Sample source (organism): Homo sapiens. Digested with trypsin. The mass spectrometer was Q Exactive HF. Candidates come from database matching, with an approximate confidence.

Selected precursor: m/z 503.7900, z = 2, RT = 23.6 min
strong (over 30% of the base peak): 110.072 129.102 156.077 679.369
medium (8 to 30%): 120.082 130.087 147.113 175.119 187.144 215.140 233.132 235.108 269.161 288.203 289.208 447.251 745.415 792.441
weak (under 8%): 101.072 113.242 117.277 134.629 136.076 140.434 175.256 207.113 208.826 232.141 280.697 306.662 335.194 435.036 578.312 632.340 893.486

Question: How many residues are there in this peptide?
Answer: The peptide has 9 residues.

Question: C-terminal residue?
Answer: K (lysine).

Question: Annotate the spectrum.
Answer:
- y_1-H2O, 129.102
- y_6, 679.369
- a_2, 187.144
- b_2, 215.140
- y_1, 147.113
- y_1-NH3, 130.087
- y_8++, 447.251
- y_7, 792.441
- y_8, 893.486
- y_3, 335.194
- y_5, 578.312

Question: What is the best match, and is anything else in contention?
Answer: LTITKDTSK
Reliability: 0.90
Other candidates: none

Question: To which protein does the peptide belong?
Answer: Immunoglobulin heavy variable 2-5 (IGHV2-5, P01817), residues 88 to 96.

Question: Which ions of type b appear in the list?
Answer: b2.

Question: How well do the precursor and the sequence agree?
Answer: Against the calculated m/z of 503.7926, the error is -5.1 ppm.